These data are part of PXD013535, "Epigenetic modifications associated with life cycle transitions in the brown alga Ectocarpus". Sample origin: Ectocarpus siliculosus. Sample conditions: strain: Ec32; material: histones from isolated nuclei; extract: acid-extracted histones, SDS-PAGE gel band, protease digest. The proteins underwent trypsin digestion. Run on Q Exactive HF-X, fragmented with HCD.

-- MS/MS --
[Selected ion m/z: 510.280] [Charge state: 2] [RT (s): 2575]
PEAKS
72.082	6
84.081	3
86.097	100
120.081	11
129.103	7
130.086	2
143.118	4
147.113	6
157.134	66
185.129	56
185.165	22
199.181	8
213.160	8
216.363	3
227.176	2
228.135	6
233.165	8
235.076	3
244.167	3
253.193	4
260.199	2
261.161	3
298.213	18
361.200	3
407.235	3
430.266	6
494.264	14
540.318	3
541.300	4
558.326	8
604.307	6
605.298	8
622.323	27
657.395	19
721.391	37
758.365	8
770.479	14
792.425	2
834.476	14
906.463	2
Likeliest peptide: INSFSNLPK, 99%
Modifications: none; Formula: C46H74N12O14; Theoretical neutral mass: 1018.5447 Da; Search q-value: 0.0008; Source protein: Small ribosomal subunit protein uS2c (rps2, D1J790); Order taken from the database: S3-F4, S5-L7
Fragment assignments: immonium K-NH3 at 84.08, immonium L/I at 86.10, immonium F at 120.08, y(1)-H2O at 129.10, y(1)-NH3 at 130.09, y(1) at 147.11, b(2) at 228.14, y(2) at 244.17, y(5)-H2O at 540.32, y(5)-NH3 at 541.30, y(5) at 558.33, y(7) at 792.43, y(8) at 906.46